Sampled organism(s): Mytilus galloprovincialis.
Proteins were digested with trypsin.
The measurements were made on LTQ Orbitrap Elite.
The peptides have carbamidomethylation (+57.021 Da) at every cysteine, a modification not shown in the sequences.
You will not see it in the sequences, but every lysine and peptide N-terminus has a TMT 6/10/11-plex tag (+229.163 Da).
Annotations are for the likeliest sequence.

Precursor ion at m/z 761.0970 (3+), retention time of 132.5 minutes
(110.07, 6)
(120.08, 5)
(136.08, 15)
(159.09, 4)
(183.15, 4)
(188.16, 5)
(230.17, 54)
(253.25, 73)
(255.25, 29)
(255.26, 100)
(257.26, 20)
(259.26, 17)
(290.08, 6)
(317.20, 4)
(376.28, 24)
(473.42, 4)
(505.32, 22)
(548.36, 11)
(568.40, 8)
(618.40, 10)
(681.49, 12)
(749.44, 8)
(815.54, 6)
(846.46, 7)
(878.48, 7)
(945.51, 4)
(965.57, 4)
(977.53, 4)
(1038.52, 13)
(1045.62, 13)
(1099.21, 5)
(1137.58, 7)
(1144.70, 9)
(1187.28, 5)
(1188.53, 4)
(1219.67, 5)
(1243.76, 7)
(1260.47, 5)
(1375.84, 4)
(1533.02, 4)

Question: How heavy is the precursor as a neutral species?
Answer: That works out to 2280.269 Da: (m/z − 1.00728) × 3.

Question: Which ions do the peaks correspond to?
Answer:
- 376.28: y1 +K
- 505.32: y2 +E
- 618.40: y3 +I
- 749.44: y4 +M
- 878.48: y5 +E
- 1038.52: y6 +C
- 1137.58: y7 +V
- 815.54: b3 +LKD
- 1045.62: b5 +ET
- 1144.70: b6 +V
- 1243.76: b7 +V
- 230.17: tag ion

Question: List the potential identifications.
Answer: LKDETVVCEMIEK
P(correct): 99%

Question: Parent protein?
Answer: Eukaryotic translation initiation factor 3 subunit C (MGAL_10B020145, A0A8B6D4L3), residues 446 to 458.

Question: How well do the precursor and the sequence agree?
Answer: Referenced to the computed m/z of 761.0965, the error is +0.6 ppm.